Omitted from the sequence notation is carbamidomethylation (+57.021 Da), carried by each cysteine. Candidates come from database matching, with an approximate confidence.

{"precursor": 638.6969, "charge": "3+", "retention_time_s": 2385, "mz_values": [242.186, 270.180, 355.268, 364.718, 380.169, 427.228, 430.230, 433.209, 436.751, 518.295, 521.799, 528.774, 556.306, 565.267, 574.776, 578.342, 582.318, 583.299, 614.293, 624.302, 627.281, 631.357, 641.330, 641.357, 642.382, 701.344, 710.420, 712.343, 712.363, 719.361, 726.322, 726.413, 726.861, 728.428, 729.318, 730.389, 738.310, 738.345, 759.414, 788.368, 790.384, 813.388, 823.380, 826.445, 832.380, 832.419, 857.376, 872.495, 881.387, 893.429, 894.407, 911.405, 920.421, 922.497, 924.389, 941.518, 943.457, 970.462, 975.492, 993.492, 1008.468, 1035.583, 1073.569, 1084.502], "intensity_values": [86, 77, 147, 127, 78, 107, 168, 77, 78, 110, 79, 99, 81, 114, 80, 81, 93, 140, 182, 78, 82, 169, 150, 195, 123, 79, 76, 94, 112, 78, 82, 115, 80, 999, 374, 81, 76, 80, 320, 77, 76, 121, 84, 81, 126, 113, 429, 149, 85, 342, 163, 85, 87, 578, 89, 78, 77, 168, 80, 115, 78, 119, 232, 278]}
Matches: {"KGFGALGQLSNIPLKQDK": "90%"}
Mods: none
Monoisotopic mass: 1913.0734 Da
Intensity explained: 29%
Residues the ladder does not order: K1-G7, S10-N11, P13-L14, K15-K18
Annotation:
ion	m/z
y4	518.295
y6	728.428
y6^2	364.718
y9^2	521.799
y10^2	578.342
y11^2	642.382
b7	631.357
b8	759.414
b9	872.495
b9^2	436.751
b11	1073.569
y6-H2O	710.420
b10-H2O	941.518
b11-NH3^2	528.774
Further peaks fit a co-eluting peptide: IKIPLPPVDER (2+), giving b2 242.186, b3 355.268, y6 712.363, y8 922.497, y9 1035.583

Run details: The specimen is from Arabidopsis thaliana. The sample: extract: IgG bead affinity purification, in-gel tryptic digest. Enzymatic digestion was performed using trypsin. Instrument of acquisition: maXis.